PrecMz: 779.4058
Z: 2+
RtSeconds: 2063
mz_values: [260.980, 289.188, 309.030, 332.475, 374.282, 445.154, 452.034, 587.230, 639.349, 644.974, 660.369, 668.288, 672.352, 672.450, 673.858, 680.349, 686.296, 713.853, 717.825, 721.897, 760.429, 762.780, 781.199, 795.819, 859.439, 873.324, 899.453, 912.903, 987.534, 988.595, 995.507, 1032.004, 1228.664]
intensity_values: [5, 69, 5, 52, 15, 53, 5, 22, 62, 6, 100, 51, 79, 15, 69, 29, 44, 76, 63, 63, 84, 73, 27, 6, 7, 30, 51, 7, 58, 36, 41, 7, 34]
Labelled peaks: 660.369 is y5; 668.288 is b6-H2O; 672.352 is y11(2+); 686.296 is b6; 987.534 is y8
Leading candidate: VDDLQDLVEDLRK
Confidence: 0.90
Elemental formula: C66H112N18O25
Precursor mass error: -4.8 ppm
Explained intensity: 25%
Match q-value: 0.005
From protein: Actin interacting protein 3 C-terminal domain-containing protein (PDIGIT_LOCUS11402, A0A9W4UM81)
Protein positions: 755-767
Species: Periconia digitata
Measured neutral mass: 1556.797 Da

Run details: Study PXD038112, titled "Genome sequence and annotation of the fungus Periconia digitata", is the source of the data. Sample from Periconia digitata. The sample: strain: Y3 (CNCM I-4278); material: mycelium. Digestion enzyme: trypsin. The instrument used was timsTOF Pro.